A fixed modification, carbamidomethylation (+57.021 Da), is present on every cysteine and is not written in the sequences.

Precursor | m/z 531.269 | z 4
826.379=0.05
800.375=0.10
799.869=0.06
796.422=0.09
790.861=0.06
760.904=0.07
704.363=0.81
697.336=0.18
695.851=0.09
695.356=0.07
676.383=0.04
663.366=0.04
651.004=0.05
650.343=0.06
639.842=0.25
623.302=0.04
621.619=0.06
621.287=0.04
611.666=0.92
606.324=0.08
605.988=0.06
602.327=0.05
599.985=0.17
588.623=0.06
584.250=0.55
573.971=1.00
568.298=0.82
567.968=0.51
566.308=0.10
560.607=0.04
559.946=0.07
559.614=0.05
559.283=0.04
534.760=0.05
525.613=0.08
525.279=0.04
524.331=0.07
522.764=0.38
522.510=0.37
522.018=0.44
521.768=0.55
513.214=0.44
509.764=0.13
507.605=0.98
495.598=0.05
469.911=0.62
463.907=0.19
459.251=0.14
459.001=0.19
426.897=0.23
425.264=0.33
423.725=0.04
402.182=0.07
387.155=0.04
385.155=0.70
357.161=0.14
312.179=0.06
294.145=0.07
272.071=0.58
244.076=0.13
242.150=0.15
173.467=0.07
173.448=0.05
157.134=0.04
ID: ECLQALEFLHS[Formyl]NQVIHR
Posterior probability: 85%
Formula: C92H144N28O28S
Calculated mass: 2121.0426 Da
Backbone bonds with an ion: 11 of 16
Source protein: Serine/threonine-protein kinase PAK 1 (Pak1, O88643)
Location: 372-388
Order taken from the database: E1-C2, H10-Q13, H16-R17
Marked peaks: [(573.971, "y14^3"), (507.605, "y12^3"), (611.666, "y15^3"), (704.363, "y11^2"), (385.155, "b3-H2O"), (469.911, "y11^3"), (272.071, "b2-H2O"), (584.250, "b5-H2O"), (513.214, "b4-H2O"), (425.264, "y3"), (639.842, "y10^2"), (426.897, "y10^3"), (459.001, "y15^4"), (697.336, "b6-H2O"), (242.150, "internal LQ"), (459.251, "y15^4 M+1"), (509.764, "y8^2"), (566.308, "y9^2"), (800.375, "b13^2 M+1"), (695.851, "y11-NH3^2"), (796.422, "y13^2"), (402.182, "internal CLQ"), (760.904, "y12^2"), (524.331, "y4"), (695.356, "y11-H2O^2"), (799.869, "b13^2"), (790.861, "b13-H2O^2"), (312.179, "y2"), (826.379, "b7-H2O")]

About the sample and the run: The specimen is from Mus musculus. Sample details: run type: fraction series; strain: C57BL/6; material: cerebellum; extract: synaptosome fraction; treatment: DSSO cross-linking; fraction: SCX fraction 19. Proteins were proteolysed with trypsin. The peptide ions were fragmented by CID; the mass spectrometer was LTQ Orbitrap Elite.